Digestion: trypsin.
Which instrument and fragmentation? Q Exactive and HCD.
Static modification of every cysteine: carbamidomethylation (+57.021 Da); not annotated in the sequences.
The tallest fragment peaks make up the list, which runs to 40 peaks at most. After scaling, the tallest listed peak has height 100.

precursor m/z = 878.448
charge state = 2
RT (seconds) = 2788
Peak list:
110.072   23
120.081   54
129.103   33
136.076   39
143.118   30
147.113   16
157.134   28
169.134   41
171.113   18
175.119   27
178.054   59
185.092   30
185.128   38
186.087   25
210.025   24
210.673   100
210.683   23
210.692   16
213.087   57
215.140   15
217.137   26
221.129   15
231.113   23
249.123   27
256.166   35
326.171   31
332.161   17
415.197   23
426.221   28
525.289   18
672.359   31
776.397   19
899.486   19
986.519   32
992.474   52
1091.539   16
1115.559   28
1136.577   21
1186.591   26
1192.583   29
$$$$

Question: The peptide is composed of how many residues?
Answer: Peptide length = 15 residues.

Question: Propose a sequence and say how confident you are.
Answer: LMPDLAESNIFVHNR (99%)

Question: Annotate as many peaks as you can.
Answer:
120.081  imm. F
986.519  y8
672.359  y5
326.171  int PDL
1115.559  y9
426.221  y3
175.119  y1
1186.591  y10
217.137  a2
110.072  imm. H
899.486  y7
525.289  y4

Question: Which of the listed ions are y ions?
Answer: y1, y3, y4, y5, y7, y8, y9 and y10.

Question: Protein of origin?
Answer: UspA domain-containing protein (BOX15_Mlig030568g1, A0A267FK68), residues 88 to 102.

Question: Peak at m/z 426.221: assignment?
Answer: Ion y3 is the peak at m/z 426.221: the last 3 residues (HNR), charge 1+.